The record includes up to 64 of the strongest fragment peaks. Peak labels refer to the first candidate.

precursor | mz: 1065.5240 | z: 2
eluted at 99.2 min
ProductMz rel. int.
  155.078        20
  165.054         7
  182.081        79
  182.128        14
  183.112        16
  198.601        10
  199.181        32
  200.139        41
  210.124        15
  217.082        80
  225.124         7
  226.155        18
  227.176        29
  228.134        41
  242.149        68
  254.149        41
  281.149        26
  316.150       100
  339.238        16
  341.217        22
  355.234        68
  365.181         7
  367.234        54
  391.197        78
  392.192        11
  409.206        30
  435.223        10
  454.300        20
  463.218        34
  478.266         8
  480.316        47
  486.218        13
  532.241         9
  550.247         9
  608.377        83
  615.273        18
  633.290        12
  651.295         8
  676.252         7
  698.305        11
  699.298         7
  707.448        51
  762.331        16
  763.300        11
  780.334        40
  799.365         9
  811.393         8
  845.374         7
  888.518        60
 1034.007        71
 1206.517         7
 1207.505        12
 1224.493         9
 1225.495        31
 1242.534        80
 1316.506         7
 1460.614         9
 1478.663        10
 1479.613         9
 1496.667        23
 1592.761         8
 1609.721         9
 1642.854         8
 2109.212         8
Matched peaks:
182.081	y1
281.149	y2
409.206	y3
888.518	y8
217.082	b2
316.150	b3
463.218	b4
550.247	b5
651.295	b6
1242.534	b11
391.197	y3-H2O
532.241	b5-H2O
633.290	b6-H2O
1225.495	b11-NH3
435.223	a4
254.149	internal PGV
341.217	internal IQV
355.234	internal LIQ
367.234	internal PGVL
454.300	internal VLIQ
480.316	internal PGVLI
608.377	internal PGVLIQ
Likeliest peptide: SEVFSTFSDNQPGVLIQVY
Confidence: 99%
Molecular formula: C97H144N22O32
Precursor error: +0.8 ppm
Share of listed intensity explained: 57%
Species: Sordaria macrospora
Measured neutral mass: 2129.033 Da
Peptide ends: one end was not made by the enzyme
Order not shown by the fragments: S1-E2, F7-Q11, P12-I16

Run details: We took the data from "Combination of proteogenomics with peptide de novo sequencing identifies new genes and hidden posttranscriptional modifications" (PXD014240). Sample species: Sordaria macrospora. Recorded for this sample: strain: R19027 (wild type); genotype: wild type; genome: PRJNA391581; material: mycelium; time: 7 days; medium: BMM liquid medium; method: trypsin digestion, pH 8. The protease here was trypsin.